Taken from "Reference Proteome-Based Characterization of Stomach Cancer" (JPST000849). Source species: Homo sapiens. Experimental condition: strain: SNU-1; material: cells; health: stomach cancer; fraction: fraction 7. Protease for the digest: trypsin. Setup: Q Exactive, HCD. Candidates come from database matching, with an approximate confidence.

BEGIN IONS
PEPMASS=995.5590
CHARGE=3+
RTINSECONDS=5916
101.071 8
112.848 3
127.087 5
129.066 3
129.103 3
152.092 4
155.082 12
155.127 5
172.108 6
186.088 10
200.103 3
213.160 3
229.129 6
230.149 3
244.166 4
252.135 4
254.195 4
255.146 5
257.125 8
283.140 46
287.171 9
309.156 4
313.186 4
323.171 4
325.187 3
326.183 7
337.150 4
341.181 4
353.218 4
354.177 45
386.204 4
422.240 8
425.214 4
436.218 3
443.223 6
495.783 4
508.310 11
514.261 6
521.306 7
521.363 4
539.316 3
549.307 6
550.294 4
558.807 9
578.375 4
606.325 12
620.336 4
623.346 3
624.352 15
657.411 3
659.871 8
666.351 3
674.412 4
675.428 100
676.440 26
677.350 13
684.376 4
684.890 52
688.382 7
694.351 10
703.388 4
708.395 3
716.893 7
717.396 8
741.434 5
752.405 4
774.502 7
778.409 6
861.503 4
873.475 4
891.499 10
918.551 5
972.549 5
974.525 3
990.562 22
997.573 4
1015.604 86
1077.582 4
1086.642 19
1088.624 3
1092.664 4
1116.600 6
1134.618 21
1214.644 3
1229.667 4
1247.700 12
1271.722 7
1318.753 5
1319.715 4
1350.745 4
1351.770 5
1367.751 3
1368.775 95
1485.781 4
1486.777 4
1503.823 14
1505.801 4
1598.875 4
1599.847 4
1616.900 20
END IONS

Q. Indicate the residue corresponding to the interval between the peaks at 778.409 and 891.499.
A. Observed difference: 113.090. Matching residue: leucine or isoleucine (L/I). Residue mass: 113.084.

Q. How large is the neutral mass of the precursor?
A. The value is 2983.655 Da, the product of (m/z − 1.00728) and 3.

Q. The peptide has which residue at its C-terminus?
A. Lysine (K)

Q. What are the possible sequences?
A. GPPPSGIATLVSGIAGGAIPGQAPGSVPGPGLVK[Label:13C(6)15N(2)] 95%

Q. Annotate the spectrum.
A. 101.071 [imm Q], 127.087 [a2], 129.066 [AG internal], 155.082 [b2], 155.127 [y1], 172.108 [QA-CO internal], 186.088 [GQ internal], 200.103 [QA internal], 213.160 [LV internal], 252.135 [b3], 254.195 [y2], 257.125 [GQA internal], 283.140 [PGQ internal], 309.156 [PGPG internal], 325.187 [GPGL internal], 341.181 [PGSV internal], 354.177 [PGQA internal], 422.240 [PGPGL internal], 436.218 [b5], 508.310 [y11++], 521.306 [PGPGLV internal], 549.307 [PPPSGI internal], 578.375 [y6], 606.325 [b7], 675.428 [y7], 684.890 [y15++], 741.434 [y16++], 774.502 [y8], 778.409 [b9], 891.499 [b10], 918.551 [y10], 972.549 [b11-H2O], 990.562 [b11], 1015.604 [y11], 1086.642 [y12], 1116.600 [b13-H2O], 1134.618 [b13], 1247.700 [b14], 1271.722 [y14], 1368.775 [y15], 1503.823 [b18], 1616.900 [b19]

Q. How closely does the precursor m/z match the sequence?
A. -1.1 ppm, based on a calculated m/z of 995.5601.

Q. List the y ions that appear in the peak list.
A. y1, y2, y6, y7, y8, y10, y11, y12, y14, y15 and y16.